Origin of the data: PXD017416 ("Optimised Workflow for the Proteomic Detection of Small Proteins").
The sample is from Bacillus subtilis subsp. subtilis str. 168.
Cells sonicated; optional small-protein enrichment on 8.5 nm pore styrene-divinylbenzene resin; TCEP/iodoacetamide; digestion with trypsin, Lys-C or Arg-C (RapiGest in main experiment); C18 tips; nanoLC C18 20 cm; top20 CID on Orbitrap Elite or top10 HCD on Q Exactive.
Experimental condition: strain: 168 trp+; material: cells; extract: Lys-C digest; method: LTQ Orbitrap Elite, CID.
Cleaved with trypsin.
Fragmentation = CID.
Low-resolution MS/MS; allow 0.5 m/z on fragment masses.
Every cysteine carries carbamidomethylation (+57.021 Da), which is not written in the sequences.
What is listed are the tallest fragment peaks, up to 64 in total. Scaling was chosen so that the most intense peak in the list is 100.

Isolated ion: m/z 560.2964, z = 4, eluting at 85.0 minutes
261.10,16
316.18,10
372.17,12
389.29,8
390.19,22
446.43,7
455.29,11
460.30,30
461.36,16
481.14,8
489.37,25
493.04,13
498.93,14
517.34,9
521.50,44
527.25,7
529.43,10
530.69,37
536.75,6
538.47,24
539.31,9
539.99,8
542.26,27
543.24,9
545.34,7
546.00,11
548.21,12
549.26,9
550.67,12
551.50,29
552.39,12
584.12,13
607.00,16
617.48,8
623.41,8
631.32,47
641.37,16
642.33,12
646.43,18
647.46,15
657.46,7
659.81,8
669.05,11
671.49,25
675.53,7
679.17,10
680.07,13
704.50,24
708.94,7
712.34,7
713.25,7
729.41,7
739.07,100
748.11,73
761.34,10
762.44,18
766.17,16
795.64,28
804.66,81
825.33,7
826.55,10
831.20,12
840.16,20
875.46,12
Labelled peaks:
* 261.10 = y(3)
* 390.19 = y(4)
* 489.37 = y(5)
* 542.26 = y(6)-H2O
* 543.24 = y(6)-H2O isotope
* 631.32 = y(7)
* 659.81 = b(12)-H2O++
* 669.05 = b(12)++
* 704.50 = b(13)++
* 739.07 = b(14)-H2O++
* 748.11 = b(14)++
* 804.66 = b(15)++
* 840.16 = b(16)++
* 875.46 = b(17)++
Proposed peptide: DLRLISCHLGNGASIAAVEGGK
Estimated confidence: 0.99
PTMs: only the fixed ones
Chemical formula: C94H160N30O31S
Matched intensity: 41%
Backbone bonds with an ion: 8 of 21
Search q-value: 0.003
Protein: Acetate kinase (ackA, P37877)
Organism: Bacillus subtilis
Order taken from the database: D1-G12, G20-K22